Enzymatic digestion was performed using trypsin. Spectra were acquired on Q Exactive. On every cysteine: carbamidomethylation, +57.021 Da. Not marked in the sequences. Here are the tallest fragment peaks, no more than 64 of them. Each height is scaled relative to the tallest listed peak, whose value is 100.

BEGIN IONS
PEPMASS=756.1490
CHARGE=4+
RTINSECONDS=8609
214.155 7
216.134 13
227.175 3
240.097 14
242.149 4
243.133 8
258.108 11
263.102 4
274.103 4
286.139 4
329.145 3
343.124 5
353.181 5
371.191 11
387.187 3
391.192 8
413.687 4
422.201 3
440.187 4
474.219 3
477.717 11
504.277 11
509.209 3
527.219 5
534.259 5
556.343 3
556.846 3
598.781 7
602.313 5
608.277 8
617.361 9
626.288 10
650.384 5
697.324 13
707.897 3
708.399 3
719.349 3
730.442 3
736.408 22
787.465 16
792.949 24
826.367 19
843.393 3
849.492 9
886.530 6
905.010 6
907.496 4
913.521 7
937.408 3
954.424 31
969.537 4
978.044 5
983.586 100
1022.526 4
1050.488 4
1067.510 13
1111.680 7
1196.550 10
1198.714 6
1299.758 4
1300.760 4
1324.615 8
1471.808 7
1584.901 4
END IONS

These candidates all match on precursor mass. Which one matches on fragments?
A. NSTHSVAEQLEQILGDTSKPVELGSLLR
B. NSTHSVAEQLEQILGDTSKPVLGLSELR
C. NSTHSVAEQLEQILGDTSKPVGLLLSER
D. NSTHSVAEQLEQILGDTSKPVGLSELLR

C
Matched b and y ions per candidate: 30 for A, 32 for B, 34 for C and 32 for D.

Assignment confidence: 99%
Fragment ions: 983.586: y9 | 954.424: b9 | 792.949: y15 2+ | 736.408: y14 2+ | 826.367: b8 | 787.465: y7 | 240.097: EQ-H2O internal | 697.324: b7 | 1067.510: b10 | 216.134: SK internal | 504.277: y4 | 258.108: EQ internal | 371.191: EQL internal | 477.717: b9 2+ | 626.288: b6 | 1196.550: b11 | 849.492: y16 2+ | 617.361: y5 | 391.192: y3 | 1324.615: b12 | 608.277: b6-H2O | 243.133: LE internal | 1471.808: y14 | 913.521: y17 2+ | 1111.680: y10 | 598.781: b11 2+ | 214.155: QL-CO internal | 905.010: y17-NH3 2+ | 1198.714: y11 | 886.530: y8 | 650.384: y12 2+ | 353.181: EQL-H2O internal | 978.044: y18 2+ | 534.259: b10 2+ | 527.219: b5 | 286.139: LGD internal | 242.149: QL internal | 969.537: y18-NH3 2+ | 1300.760: y12 isotope | 413.687: b8 2+ | 1050.488: b10-NH3 | 1584.901: y15 | 440.187: b4 | 274.103: GDT internal | 1299.758: y12 | 937.408: b9-NH3 | 509.209: b5-H2O | 387.187: SVAE internal | 708.399: y13 2+ isotope | 719.349: b13 2+ | 707.897: y13 2+ | 227.175: IL internal | 730.442: y6 | 556.846: y10 2+ isotope | 329.145: AEQ internal | 556.343: y10 2+